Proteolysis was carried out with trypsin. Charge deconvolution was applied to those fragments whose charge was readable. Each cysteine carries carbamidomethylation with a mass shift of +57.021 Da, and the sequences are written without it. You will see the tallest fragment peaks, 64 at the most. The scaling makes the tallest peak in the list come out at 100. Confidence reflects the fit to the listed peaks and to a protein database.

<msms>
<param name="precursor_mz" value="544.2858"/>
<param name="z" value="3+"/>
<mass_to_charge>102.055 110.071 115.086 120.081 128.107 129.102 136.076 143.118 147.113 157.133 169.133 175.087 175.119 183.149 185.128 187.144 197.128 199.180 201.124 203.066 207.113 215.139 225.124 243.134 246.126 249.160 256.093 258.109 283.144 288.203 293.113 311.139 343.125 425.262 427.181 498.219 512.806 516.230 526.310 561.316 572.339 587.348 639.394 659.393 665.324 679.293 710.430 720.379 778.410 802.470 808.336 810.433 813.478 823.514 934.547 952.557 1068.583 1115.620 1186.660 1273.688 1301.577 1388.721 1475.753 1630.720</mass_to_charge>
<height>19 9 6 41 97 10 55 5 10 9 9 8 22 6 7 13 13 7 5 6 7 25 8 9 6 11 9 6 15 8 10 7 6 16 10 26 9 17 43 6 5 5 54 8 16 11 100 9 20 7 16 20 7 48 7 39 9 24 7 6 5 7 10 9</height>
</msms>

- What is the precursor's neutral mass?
  From (m/z − 1.00728) × 3 we get 1629.836 Da.

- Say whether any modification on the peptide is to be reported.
  Yes. Modification list: acetylation on the N-terminus.

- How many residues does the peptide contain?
  Residue count: 14.

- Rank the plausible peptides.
  [Acetyl]-LSDSAYEIALTHIR
Probability correct: 90%

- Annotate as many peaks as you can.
  102.06 immonium E
110.07 immonium H
128.11 a1
136.08 immonium Y
157.13 int. IA-CO
175.12 y1
185.13 int. IA
203.07 int. SD
215.14 a2
225.12 b2-H2O
243.13 b2
288.20 y2
293.11 int. YE
425.26 y3
427.18 b4-H2O
498.22 b5-H2O
516.23 b5
526.31 y4
639.39 y5
679.29 b6
710.43 y6
808.34 b7
823.51 y7
934.55 y8-H2O
952.56 y8
1115.62 y9
1186.66 y10
1273.69 y11
1388.72 y12
1475.75 y13

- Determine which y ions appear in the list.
  y1, y2, y3, y4, y5, y6, y7, y8, y9, y10, y11, y12 and y13.